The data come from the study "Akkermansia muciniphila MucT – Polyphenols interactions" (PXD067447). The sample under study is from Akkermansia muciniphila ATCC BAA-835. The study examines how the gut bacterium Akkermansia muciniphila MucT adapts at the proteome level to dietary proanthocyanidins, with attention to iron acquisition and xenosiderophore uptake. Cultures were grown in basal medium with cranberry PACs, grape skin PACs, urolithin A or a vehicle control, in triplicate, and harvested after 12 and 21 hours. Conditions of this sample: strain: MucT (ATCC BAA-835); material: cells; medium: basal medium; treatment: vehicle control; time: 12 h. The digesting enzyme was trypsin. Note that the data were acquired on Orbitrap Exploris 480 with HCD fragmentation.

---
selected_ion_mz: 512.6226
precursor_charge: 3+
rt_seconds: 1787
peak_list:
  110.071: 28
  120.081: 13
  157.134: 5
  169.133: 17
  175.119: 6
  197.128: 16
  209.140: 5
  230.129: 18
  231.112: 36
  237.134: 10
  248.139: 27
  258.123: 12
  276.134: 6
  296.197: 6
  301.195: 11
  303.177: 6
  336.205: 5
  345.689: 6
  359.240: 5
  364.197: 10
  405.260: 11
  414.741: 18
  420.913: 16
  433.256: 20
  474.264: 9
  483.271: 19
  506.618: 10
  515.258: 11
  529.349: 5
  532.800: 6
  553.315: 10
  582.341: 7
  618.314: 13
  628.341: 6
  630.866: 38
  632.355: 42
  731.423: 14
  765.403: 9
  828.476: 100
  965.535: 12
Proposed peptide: QFPVVHPVCAVALR
ID confidence: secure
Could also be: none
Precursor mass error: +1.1 ppm
Cleavages seen: 10 of 13
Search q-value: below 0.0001
Organism: Akkermansia muciniphila
Annotated peaks: Imm-H = 110.071; Imm-F = 120.081; int PV-CO = 169.133; y1+ = 175.119; int PV = 197.128; int VH-CO = 209.140; int VH = 237.134; a2+ = 248.139; b2-H2O+ = 258.123; b2+ = 276.134; int PVV = 296.197; int VVH = 336.205; b6-H2O++ = 345.689; y3+ = 359.240; y8++ = 414.741; y12+++ = 420.913; int PVVH = 433.256; y9++ = 483.271; prec-H2O+++ = 506.618; y5+ = 529.349; y10++ = 532.800; b5-H2O+ = 553.315; y11++ = 582.341; y12++ = 630.866; y6+ = 632.355; y7+ = 731.423; y8+ = 828.476; y9+ = 965.535
Looks chimeric with: IADPMELHLPDAGR (3+), giving y3+ = 303.177; y5+ = 515.258; y6+ = 628.341; y7+ = 765.403